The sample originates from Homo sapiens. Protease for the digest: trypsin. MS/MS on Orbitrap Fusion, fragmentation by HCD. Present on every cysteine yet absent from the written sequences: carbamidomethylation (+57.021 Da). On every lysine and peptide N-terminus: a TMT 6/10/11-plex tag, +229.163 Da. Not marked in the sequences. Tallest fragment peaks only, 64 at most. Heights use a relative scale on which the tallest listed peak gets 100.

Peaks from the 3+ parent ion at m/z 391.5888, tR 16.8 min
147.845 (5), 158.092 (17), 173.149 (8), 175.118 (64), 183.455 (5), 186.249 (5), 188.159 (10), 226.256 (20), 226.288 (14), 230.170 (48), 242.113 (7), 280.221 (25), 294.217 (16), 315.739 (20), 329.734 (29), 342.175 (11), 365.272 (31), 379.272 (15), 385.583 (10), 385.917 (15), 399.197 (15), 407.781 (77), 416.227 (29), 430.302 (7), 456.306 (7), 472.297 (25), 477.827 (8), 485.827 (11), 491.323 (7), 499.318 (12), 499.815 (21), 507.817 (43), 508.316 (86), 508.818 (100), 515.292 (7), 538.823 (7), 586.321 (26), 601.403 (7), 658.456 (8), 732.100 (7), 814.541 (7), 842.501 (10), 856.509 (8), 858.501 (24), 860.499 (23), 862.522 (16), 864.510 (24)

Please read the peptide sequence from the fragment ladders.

The precursor at m/z 391.5888, charge 3+, has a neutral mass of 1171.745 Da.

In the y series, reading runs from the C-terminus and begins at water plus a proton (19.018):
y1 175.118: +156.100 = R
y 416.227: +241.109 = residues not identified by this step
y 515.292: +99.065 = V
y 586.321: +71.029 = A
Last y ion to whole peptide (MH+): 586.43 = K(+229.16) with the terminal +229.16

b ladder (N-terminus first), start = proton (1.007):
b2 658.456: +657.449 = a gap consistent with A + K(+229.16), after taking off the terminal +229.16
b 814.541: +156.085 = a gap consistent with R, or G + V
Final b -> MH+ less water: 340.20 = residues not identified by this step

Across the two ladders, b 814.541 to the complement of y 416.227: 57.01 = G
Across the two ladders, b 814.541 to the complement of y 175.118: 184.10 = a gap consistent with P + S

Result: KAVG<gap 184.10>R, incomplete where a mass is shown.

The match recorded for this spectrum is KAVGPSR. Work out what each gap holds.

PS accounts for the 184.10 gap (calc. 184.085).
Whole peptide: calculated 1171.744 Da, measured 1171.745.

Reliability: 0.99
Fragment ions: b4^2 = 407.781 | y1 = 175.118 | intact tag = 230.170 | b2^2 = 329.734 | y4 = 416.227 | y6 = 586.321 | b6^2 = 499.815 | y1-NH3 = 158.092 | b1^2 = 294.217 | y4-NH3 = 399.197 | b3^2 = 379.272 | p-NH3^3 = 385.917 | y3-NH3 = 342.175 | p-H2O^3 = 385.583 | b2 = 658.456 | internal-GPS = 242.113 | b5^2 = 456.306 | y5 = 515.292 | b4 = 814.541